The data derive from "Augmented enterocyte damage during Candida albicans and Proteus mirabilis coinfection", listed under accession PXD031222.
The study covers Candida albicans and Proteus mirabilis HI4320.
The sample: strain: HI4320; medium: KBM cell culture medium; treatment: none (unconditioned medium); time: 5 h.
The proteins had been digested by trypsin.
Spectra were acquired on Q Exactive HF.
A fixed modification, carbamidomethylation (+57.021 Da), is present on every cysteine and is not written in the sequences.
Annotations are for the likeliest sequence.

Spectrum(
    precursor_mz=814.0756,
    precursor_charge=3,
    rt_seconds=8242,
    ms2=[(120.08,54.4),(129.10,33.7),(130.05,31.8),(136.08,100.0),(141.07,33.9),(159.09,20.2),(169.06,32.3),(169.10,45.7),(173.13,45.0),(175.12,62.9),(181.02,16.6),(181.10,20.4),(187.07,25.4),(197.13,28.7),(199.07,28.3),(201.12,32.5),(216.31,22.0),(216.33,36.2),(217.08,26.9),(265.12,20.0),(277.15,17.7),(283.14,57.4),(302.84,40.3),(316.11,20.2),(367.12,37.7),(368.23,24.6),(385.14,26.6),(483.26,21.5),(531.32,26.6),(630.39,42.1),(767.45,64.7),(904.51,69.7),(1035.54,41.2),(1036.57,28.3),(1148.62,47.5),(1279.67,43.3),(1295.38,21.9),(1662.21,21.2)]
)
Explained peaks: 175.12 -> y1 +R; 531.32 -> y5; 630.39 -> y6 +V; 767.45 -> y7 +H; 904.51 -> y8 +H; 1148.62 -> y10 +LM; 1279.67 -> y11 +M; 187.07 -> b2 +EG; 316.11 -> b3 +E; 169.06 -> b2-18; 385.14 -> b4-18; 169.10 -> int. PA; 173.13 -> int. SL-28; 199.07 -> int. ES-18; 201.12 -> int. SL; 217.08 -> int. ES; 277.15 -> int. LY; 283.14 -> int. PAN; 136.08 -> immonium Y
Likeliest peptide: EGESLYSPANIMLMHHVTAALR (high, 90%)
Share of listed intensity explained: 59%; Cleavages seen: 9 of 21; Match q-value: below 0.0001; Protein: Protein translocase subunit SecA (secA, B4F102)